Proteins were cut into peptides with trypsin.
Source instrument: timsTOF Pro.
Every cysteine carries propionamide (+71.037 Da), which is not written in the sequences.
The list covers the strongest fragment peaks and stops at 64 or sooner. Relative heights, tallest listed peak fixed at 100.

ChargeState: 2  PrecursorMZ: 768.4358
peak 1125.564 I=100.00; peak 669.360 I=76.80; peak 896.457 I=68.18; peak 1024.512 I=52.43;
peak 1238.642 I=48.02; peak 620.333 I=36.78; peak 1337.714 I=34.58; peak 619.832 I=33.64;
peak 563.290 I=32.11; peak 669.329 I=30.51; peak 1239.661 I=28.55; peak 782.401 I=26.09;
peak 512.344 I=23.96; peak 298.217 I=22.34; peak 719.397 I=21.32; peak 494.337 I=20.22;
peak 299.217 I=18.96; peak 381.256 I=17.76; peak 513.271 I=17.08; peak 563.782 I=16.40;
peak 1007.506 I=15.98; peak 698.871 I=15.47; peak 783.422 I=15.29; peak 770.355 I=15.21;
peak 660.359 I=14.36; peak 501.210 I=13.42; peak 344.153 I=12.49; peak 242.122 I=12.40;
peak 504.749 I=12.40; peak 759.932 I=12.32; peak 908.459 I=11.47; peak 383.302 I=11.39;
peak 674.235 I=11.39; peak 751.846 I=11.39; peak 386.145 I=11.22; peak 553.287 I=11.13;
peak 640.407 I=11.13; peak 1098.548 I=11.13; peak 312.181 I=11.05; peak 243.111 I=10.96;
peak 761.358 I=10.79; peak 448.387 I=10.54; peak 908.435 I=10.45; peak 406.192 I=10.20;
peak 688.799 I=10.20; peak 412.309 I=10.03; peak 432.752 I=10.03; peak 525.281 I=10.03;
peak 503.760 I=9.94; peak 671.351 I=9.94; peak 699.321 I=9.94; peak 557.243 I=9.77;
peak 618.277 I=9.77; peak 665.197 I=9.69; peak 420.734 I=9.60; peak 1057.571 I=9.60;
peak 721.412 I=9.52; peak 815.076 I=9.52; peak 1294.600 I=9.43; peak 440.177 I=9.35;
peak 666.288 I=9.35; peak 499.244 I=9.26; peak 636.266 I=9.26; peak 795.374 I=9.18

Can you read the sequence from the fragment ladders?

The 2+ precursor at m/z 768.4358 corresponds to a neutral mass of 1534.857 Da.

With water plus a proton (19.018) as the starting point, the y ladder from the C-terminus reads:
y2 312.181: +293.163 = a gap (could be H + R, in either order)
y? 669.329: +357.148 = a gap that this step does not resolve
y? 782.401: +113.072 = L/I
y? 896.457: +114.056 = N
y? 1024.512: +128.055 = Q
y? 1125.564: +101.052 = T
y? 1238.642: +113.078 = L/I
y? 1337.714: +99.072 = V
Last y ion to whole peptide (MH+): 198.15 = a gap consistent with V + V

For the b series, read from the N-terminus and start from a proton (1.007):
b? 298.217: +297.210 = a gap that this step does not resolve
b? 512.344: +214.127 = a gap (could be L/I + T, in either order)
b? 640.407: +128.063 = Q

Putting the steps together: <gap 198.15>VLTQNL<gap 357.148><gap 293.163>. This is not a full sequence. Read L as L or I.

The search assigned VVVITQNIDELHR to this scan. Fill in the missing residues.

VV accounts for the 198.15 gap (calc. 198.137).
DEL accounts for the 357.148 gap (calc. 357.154).
HR accounts for the 293.163 gap (calc. 293.160).
The whole peptide comes to 1534.847 Da, against 1534.857 measured.

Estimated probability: 99%
Peaks accounted for: 298.22 b3 | 312.18 y2 | 494.34 b5-H2O | 503.76 y8-H2O 2+ | 512.34 b5 | 563.29 y9 2+ | 619.83 y10 2+ | 620.33 y10 2+ isotope | 640.41 b6 | 660.36 y11-H2O 2+ | 669.33 y5 | 669.36 y11 2+ | 759.93 precursor-NH3 2+ | 782.40 y6 | 896.46 y7 | 1007.51 y8-NH3 | 1024.51 y8 | 1125.56 y9 | 1238.64 y10 | 1337.71 y11